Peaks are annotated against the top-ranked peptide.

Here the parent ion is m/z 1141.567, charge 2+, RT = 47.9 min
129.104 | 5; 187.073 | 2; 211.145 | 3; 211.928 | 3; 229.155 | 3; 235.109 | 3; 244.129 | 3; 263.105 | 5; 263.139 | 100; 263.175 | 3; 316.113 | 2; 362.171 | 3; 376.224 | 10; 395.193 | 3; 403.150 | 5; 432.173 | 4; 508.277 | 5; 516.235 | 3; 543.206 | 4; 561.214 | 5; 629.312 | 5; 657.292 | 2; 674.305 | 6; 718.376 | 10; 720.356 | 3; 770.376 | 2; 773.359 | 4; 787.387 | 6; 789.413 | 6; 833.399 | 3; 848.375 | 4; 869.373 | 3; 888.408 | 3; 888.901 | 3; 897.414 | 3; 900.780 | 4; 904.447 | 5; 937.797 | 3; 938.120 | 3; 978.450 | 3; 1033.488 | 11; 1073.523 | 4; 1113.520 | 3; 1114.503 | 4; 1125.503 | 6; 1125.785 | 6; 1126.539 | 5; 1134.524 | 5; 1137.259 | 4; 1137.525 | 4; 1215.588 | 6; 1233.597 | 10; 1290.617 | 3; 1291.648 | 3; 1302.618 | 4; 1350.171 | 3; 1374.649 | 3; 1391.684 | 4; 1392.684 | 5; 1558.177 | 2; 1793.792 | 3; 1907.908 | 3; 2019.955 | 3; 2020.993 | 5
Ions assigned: 211.145 -> int. LP, 235.109 -> a2, 244.129 -> int. DK, 263.105 -> b2, 263.139 -> y2, 316.113 -> int. ADE, 362.171 -> b3, 376.224 -> y3, 718.376 -> b6, 789.413 -> b7, 888.408 -> b17-H2O^2, 888.901 -> b17-NH3^2, 897.414 -> b17^2, 904.447 -> b8, 1033.488 -> b9, 1134.524 -> b10, 1215.588 -> b11-H2O, 1233.597 -> b11, 1290.617 -> b12, 1374.649 -> b13-NH3, 1391.684 -> b13, 1392.684 -> b13 iso1, 1793.792 -> b17, 2019.955 -> b19
Assignment: DFVDKIADETVGTSGEEILPF
Conf.: 90%
Could also be: none
Modified residues: none
Calculated monoisotopic mass: 2281.1002 Da
Intensity explained: 59%
Backbone bonds with an ion: 13 of 20
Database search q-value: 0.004
Peptide ends: one end was not made by the enzyme
Stretches of unproven order: D1-F2, D4-I6, S14-E17, P20-F21

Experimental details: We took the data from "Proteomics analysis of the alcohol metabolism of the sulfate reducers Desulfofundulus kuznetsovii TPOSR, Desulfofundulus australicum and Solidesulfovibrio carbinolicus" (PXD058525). Conditions of this sample: organism: Desulfofundulus kuznetsovii; strain: TPOSR; material: cells; genotype: wild type; treatment: electron donor: lactate (control); dose: 20 mM; time: mid-exponential phase; setting: 55 °C. The proteins had been digested by trypsin. MS/MS on Orbitrap Exploris 480, fragmentation by HCD.